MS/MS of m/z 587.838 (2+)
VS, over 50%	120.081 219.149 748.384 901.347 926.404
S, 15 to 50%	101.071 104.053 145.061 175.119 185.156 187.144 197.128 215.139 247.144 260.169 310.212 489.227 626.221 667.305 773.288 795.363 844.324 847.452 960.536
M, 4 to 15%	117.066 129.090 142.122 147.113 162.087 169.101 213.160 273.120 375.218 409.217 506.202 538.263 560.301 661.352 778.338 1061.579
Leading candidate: LTLVSTANDLK
Posterior probability: 99%
Other contenders: n/a
Modified residues: none
Source protein: Dehydrogenase/reductase 7 (DHRS7, A0A8V0Z0D4)
Stretches of unproven order: A7-L10
Identified fragments: y1 = 147.113 | a2 = 187.144 | b2-H2O = 197.128 | b2 = 215.139 | b3-H2O = 310.212 | y5 = 560.301 | y6 = 661.352 | y7 = 748.384 | y8 = 847.452 | y9 = 960.536 | y10 = 1061.579
Probable co-eluting peptide: FVMQEEFSR, charge 2, m/z 586.77; its peaks: y1 = 175.119 | b2 = 247.144 | y3 = 409.217 | y4 = 538.263 | y5 = 667.305 | y6 = 795.363 | y7 = 926.404

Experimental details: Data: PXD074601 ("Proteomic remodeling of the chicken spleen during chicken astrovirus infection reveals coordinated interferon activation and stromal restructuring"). Sample species: Gallus gallus. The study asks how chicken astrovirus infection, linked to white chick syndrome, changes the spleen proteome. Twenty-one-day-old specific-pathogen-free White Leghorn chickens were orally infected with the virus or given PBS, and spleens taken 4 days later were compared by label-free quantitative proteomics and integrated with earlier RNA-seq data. Spleen homogenized in SDS buffer, FASP digestion with trypsin/LysC after TCEP reduction and MMTS alkylation; nanoAcquity UPLC RP-18 160 min gradient, Q Exactive, data-dependent top-12 MS/MS, label-free quantification. The sample: strain: specific-pathogen-free White Leghorn; material: spleen; time: 4 days post-infection. The sample was digested using trypsin. Spectrometer: Q Exactive.